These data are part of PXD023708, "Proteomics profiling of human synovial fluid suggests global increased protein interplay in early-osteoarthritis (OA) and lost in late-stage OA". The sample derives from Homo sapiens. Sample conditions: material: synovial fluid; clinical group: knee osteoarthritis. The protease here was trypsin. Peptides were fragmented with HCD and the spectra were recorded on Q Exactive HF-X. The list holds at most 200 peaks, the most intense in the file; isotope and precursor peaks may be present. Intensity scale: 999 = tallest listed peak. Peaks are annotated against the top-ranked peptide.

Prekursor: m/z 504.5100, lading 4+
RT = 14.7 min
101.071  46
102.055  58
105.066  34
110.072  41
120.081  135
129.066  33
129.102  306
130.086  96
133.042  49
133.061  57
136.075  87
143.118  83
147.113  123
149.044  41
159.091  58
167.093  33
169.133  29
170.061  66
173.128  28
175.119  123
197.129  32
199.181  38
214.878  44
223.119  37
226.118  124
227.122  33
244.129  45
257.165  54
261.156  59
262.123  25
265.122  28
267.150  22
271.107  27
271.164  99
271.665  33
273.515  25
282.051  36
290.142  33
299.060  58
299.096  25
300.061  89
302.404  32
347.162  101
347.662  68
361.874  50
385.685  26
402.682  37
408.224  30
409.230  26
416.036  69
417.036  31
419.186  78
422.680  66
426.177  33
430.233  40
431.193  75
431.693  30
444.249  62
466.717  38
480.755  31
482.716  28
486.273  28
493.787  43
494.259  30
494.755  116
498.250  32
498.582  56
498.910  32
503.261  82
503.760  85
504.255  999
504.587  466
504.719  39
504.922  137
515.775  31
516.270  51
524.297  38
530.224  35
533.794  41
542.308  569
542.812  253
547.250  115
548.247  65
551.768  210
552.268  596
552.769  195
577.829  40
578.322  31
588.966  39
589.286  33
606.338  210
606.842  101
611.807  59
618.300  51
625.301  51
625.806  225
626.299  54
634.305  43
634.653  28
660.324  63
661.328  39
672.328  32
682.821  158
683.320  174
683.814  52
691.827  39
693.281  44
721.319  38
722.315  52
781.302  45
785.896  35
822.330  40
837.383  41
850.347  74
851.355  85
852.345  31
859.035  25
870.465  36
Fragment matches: -
Proposed sequence: not identified
Measured neutral mass: 2014.011 Da